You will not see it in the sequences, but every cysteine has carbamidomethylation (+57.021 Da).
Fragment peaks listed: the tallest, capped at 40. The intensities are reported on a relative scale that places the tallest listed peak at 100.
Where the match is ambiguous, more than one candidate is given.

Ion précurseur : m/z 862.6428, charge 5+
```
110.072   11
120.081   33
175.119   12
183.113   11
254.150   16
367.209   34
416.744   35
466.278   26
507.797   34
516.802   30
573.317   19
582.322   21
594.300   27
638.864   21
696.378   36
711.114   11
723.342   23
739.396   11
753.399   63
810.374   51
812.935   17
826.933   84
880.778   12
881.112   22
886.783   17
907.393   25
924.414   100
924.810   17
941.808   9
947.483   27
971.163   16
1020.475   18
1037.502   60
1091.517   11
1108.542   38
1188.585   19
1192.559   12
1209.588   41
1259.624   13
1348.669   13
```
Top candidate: RAALPSHVVTMLDNFPTNLHPMSQLSAAVTALNSESNFAR via the M+1 peak
ID confidence: very likely
Also possible: none
Monoisotopic mass: 4307.1579 Da; Species: Homo sapiens; Neutral mass: 4308.178 Da (M+1 peak); Residues whose order the peaks leave open: R1-H7, P16-Q24, L25-V29, S36-A39
Fragment annotation:
ion	m/z
y(1)	175.119
y(5)	594.300
y(6)	723.342
y(7)	810.374
y(8)	924.414
y(9)	1037.502
y(10)	1108.542
y(11)	1209.588
b(7)^2+	367.209
b(8)^2+	416.744
b(9)^2+	466.278
b(10)^2+	516.802
b(11)^2+	582.322
b(12)^2+	638.864
b(13)^2+	696.378
b(14)^2+	753.399
b(15)^2+	826.933
b(24)^3+	886.783
y(8)-NH3	907.393
y(9)-NH3	1020.475
y(10)-NH3	1091.517
y(11)-NH3	1192.559
b(10)-H2O^2+	507.797
b(11)-H2O^2+	573.317
immonium H	110.072
immonium F	120.081

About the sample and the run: Organism of origin: Homo sapiens. Sample conditions: material: stimulated saliva; extract: LysC and trypsin digest; method: nano-LC C18 reversed phase, Q Exactive HF, top12 DDA HCD. Enzyme used for proteolysis: trypsin. Dissociation method: HCD.